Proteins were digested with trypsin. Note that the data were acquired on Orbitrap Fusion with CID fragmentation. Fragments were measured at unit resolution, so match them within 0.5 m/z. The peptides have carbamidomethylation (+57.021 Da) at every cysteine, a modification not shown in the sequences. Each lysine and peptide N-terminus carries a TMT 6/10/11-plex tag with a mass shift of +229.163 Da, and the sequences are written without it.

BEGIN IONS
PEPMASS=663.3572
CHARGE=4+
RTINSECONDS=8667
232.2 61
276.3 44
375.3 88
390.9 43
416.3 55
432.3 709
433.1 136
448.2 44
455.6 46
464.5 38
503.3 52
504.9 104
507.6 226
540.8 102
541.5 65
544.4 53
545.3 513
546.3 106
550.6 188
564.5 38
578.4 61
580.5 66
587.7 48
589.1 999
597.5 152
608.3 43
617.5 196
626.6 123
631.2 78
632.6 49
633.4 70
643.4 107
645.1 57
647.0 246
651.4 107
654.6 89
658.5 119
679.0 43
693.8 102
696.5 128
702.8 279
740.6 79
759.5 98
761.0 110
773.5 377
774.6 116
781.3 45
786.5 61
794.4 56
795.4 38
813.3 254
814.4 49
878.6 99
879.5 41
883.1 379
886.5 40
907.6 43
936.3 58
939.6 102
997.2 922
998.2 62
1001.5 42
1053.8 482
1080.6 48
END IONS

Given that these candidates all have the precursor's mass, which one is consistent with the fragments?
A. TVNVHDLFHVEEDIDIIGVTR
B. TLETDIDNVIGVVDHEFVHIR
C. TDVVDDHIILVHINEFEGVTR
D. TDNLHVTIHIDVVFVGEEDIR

A - TVNVHDLFHVEEDIDIIGVTR. b and y ions matched to peaks: 31 for A, 4 for B, 11 for C and 4 for D.

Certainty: 0.99
Matched peaks: 276.3 [y(2)] | 375.3 [y(3)] | 390.9 [b(5)²⁺] | 432.3 [y(4)] | 433.1 [y(4)+i] | 504.9 [b(7)²⁺] | 507.6 [b(11)³⁺] | 544.4 [b(3)] | 545.3 [y(5)] | 546.3 [y(5)+i] | 550.6 [b(12)³⁺] | 578.4 [b(8)²⁺] | 589.1 [b(13)³⁺] | 626.6 [b(14)³⁺] | 643.4 [b(4)] | 647.0 [b(9)²⁺] | 658.5 [y(6)] | 696.5 [b(10)²⁺] | 759.5 [b(18)³⁺] | 761.0 [b(11)²⁺] | 773.5 [y(7)] | 774.6 [y(7)+i] | 878.6 [y(15)²⁺] | 883.1 [b(13)²⁺] | 886.5 [y(8)] | 939.6 [b(14)²⁺] | 997.2 [b(15)²⁺] | 1001.5 [y(9)] | 1053.8 [b(16)²⁺]